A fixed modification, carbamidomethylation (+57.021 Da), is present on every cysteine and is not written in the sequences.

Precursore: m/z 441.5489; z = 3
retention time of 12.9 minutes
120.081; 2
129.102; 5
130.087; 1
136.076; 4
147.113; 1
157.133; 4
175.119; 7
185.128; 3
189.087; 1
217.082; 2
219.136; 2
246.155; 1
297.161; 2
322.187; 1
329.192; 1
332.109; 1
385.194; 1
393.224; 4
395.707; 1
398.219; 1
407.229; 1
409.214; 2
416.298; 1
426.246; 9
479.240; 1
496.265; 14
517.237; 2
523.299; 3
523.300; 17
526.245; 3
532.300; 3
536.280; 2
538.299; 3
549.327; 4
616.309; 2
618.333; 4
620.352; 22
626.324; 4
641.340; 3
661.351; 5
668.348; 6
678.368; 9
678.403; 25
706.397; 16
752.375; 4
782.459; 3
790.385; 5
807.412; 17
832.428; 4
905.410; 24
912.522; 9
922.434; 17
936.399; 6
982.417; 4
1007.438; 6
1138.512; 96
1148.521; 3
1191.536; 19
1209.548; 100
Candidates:
1. LASEDEERAFR (99%)
Calculated mass: 1321.6262 Da
Mass error: -1.0 ppm
Matched intensity: 62%
Bonds covered: 10 of 10
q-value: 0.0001
Identified fragments:
120.081; 2 Imm-F
129.102; 5 unknown
130.087; 1 unknown
136.076; 4 unknown
147.113; 1 unknown
157.133; 4 a2
175.119; 7 y1
185.128; 3 b2
189.087; 1 int SE-CO
217.082; 2 int SE
219.136; 2 unknown
246.155; 1 unknown
297.161; 2 unknown
322.187; 1 y2
329.192; 1 unknown
332.109; 1 int SED
385.194; 1 unknown
393.224; 4 y3
395.707; 1 unknown
398.219; 1 unknown
407.229; 1 unknown
409.214; 2 unknown
416.298; 1 unknown
426.246; 9 unknown
479.240; 1 unknown
496.265; 14 unknown
517.237; 2 y8-H2O²⁺
523.299; 3 unknown
523.300; 17 unknown
526.245; 3 y8²⁺
532.300; 3 y4-NH3
536.280; 2 unknown
538.299; 3 unknown
549.327; 4 y4
616.309; 2 unknown
618.333; 4 unknown
620.352; 22 unknown
626.324; 4 unknown
641.340; 3 unknown
661.351; 5 unknown
668.348; 6 unknown
678.368; 9 y5
678.403; 25 unknown
706.397; 16 unknown
752.375; 4 unknown
782.459; 3 unknown
790.385; 5 y6-NH3
807.412; 17 y6
832.428; 4 unknown
905.410; 24 y7-NH3
912.522; 9 unknown
922.434; 17 y7
936.399; 6 unknown
982.417; 4 unknown
1007.438; 6 unknown
1138.512; 96 y9
1148.521; 3 b10
1191.536; 19 y10-H2O
1209.548; 100 y10

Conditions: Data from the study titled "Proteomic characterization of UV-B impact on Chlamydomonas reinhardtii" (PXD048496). The sample was sourced from Chlamydomonas reinhardtii. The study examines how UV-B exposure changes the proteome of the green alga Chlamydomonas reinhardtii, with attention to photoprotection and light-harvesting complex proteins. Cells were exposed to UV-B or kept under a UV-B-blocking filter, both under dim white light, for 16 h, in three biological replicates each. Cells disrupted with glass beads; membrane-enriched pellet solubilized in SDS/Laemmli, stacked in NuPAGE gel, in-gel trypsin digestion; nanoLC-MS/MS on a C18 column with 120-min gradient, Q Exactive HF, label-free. Sample details: material: cells, membrane-enriched pellet; treatment: control (UV-B blocked); time: 16 h; medium: High Salt Medium. Digestion of the proteins employed trypsin. MS/MS acquired on Q Exactive HF.